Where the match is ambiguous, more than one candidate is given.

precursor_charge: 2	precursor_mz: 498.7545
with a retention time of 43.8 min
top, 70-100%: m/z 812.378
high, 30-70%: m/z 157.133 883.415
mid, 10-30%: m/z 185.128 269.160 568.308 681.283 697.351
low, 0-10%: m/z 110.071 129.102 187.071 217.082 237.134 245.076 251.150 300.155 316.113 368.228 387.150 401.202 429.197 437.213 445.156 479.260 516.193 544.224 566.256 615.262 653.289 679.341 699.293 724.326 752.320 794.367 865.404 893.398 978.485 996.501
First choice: LADEAEVHL
Confidence: 99%
Modified residues: none; Molecular formula: C43H69N11O16; Error: +2.1 ppm; Cleavages seen: 7 of 8; Protein: Growth arrest-specific protein 7 (GAS7, O60861); Measured neutral mass: 995.494 Da; Stretches of unproven order: A5-E6
Fragment matches: imm. H at 110.07, a2 at 157.13, b2 at 185.13, int(AD) at 187.07, int(DE-CO) at 217.08, int(VH) at 237.13, int(DE) at 245.08, y2-H2O at 251.15, y2 at 269.16, b3 at 300.16, int(ADE) at 316.11, y3 at 368.23, int(ADEA) at 387.15, a4 at 401.20, b4 at 429.20, int(AEVH) at 437.21, int(DEAE) at 445.16, y4-H2O at 479.26, y5 at 568.31, y6-H2O at 679.34, y6 at 697.35, y7-H2O at 794.37, y7 at 812.38, b8 at 865.40, y8 at 883.42, p at 996.50

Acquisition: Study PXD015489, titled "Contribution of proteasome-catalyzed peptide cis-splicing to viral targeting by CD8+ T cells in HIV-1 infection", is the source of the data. Sample organism: Homo sapiens. Experimental condition: strain: C8166; material: T cell line cells; treatment: uninfected; extract: HLA class I-bound peptides (W6/32 immunoprecipitation). Protease: none. Measurements were performed with Orbitrap Fusion Lumos as the instrument.